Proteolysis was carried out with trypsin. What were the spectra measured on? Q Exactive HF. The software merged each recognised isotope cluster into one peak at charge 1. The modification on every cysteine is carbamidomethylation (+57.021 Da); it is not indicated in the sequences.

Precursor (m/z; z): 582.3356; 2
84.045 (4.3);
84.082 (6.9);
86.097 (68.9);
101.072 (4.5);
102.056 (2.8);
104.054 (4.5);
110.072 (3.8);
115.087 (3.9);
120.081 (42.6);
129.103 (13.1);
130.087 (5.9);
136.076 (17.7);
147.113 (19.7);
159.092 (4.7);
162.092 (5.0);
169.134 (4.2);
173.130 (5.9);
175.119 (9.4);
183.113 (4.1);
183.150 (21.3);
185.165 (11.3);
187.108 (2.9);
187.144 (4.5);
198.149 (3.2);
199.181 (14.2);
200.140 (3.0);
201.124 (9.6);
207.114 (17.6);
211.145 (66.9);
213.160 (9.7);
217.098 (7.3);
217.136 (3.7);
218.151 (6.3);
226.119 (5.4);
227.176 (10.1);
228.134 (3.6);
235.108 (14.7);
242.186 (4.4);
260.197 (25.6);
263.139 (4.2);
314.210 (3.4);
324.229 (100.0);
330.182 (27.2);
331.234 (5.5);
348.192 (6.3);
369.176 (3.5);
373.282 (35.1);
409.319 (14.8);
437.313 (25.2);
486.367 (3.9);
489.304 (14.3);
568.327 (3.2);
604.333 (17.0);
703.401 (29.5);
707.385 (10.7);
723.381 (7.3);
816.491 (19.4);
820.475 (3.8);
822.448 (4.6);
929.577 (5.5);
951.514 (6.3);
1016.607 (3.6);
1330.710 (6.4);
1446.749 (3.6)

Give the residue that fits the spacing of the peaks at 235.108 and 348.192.
Subtraction gives 113.084, which matches the residue mass of leucine or isoleucine (L/I) (113.084).

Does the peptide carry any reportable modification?
None.

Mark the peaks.
- y1, 147.113
- y2, 218.151
- y3, 331.234
- y5, 489.304
- y6, 604.333
- y7, 703.401
- y8, 816.491
- y9, 929.577
- y10, 1016.607
- b2, 235.108
- b3, 348.192
- y1-H2O, 129.103
- y1-NH3, 130.087
- y2-H2O, 200.140
- y2-NH3, 201.124
- y3-NH3, 314.210
- b2-H2O, 217.098
- b3-H2O, 330.182
- a2, 207.114
- K-NH3 immonium, 84.082
- L/I immonium, 86.097
- F immonium, 120.081

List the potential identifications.
- FSLLVDGTLAK, 99%

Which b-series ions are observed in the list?
b2 and b3.

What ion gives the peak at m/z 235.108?
mz=235.108; ion=b2; description=the first 2 residues (FS), charge 1+

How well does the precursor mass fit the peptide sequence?
Since the calculated m/z is 582.3372, the error works out to -2.7 ppm.